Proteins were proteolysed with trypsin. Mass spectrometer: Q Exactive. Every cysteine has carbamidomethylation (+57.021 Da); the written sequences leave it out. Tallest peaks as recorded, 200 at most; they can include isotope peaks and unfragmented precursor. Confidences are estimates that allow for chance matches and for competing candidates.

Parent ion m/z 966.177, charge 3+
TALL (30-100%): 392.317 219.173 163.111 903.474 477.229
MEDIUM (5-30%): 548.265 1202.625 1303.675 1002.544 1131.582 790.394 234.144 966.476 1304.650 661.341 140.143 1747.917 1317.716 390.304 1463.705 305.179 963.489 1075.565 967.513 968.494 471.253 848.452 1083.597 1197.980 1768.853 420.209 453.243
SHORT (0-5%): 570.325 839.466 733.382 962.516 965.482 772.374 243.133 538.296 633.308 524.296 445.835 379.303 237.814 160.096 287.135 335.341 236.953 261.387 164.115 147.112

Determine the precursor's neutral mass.
The expression (m/z − 1.00728) × 3 evaluates to 2895.509 Da.

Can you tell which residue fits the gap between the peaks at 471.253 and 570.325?
The separation is 99.072, consistent with valine (V) at residue mass 99.068.

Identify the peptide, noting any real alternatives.
VGATAAVYSAAILEYLTAEVLELAGN(+0.98)ASK
ID confidence: high

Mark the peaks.
147.112 = y1 | 234.144 = y2 | 243.133 = internal-LE | 305.179 = y3 | 420.209 = y4 | 453.243 = b6-H2O | 471.253 = b6 | 477.229 = y5 | 548.265 = y6 | 570.325 = b7 | 661.341 = y7 | 733.382 = b8 | 772.374 = y8-H2O | 790.394 = y8 | 903.474 = y9 | 1002.544 = y10 | 1075.565 = b12 | 1131.582 = y11 | 1202.625 = y12 | 1303.675 = y13 | 1317.716 = b14 | 1747.917 = b18-H2O

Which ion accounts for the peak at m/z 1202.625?
Assignment for m/z 1202.625: y12, i.e. the last 12 residues (AEVLELAGNASK), charge 1+.